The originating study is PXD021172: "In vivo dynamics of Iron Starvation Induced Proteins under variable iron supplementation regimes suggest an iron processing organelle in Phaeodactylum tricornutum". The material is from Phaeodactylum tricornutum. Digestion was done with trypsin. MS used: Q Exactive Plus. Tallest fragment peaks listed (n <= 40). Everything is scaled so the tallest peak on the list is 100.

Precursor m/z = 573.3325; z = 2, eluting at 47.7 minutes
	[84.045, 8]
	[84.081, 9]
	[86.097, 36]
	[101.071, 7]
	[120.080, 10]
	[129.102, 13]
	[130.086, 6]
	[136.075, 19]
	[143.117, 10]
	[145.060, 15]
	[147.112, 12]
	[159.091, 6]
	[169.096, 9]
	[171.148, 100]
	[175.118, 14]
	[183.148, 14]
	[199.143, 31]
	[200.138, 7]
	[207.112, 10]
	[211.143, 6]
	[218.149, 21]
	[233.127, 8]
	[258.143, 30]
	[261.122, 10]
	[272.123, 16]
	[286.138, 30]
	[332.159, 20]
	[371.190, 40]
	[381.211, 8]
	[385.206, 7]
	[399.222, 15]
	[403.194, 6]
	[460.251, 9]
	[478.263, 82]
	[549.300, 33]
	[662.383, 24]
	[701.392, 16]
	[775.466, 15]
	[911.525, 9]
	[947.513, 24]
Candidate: VVD[+57.0215]LLAPYAK
Certainty: 90%
Formula: C54H88N12O15
Monoisotopic mass: 1144.6492 Da
Error: +1.1 ppm
Intensity explained: 84%
Bond coverage: 8 of 9
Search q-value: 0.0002
Protein: ATP synthase subunit beta (atpB, B7FS46)
Location: 160-169
Precursor neutral mass: 1144.650 Da
Identified fragments:
- Imm-K-NH3, 84.081
- Imm-L/I, 86.097
- y(1)-H2O+, 129.102
- y(1)-NH3+, 130.086
- Imm-Y, 136.075
- y(1)+, 147.112
- AP internal, 169.096
- a(2)+, 171.148
- b(2)+, 199.143
- y(2)-H2O+, 200.138
- y(2)+, 218.149
- PY-CO internal, 233.127
- D[+57.0215]L-CO internal, 258.143
- PY internal, 261.122
- VD[+57.0215] internal, 272.123
- D[+57.0215]L internal, 286.138
- APY internal, 332.159
- b(3)+, 371.190
- y(3)+, 381.211
- VD[+57.0215]L internal, 385.206
- D[+57.0215]LL internal, 399.222
- APYA internal, 403.194
- y(4)-H2O+, 460.251
- y(4)+, 478.263
- y(5)+, 549.300
- y(6)+, 662.383
- y(7)+, 775.466
- y(8)+, 947.513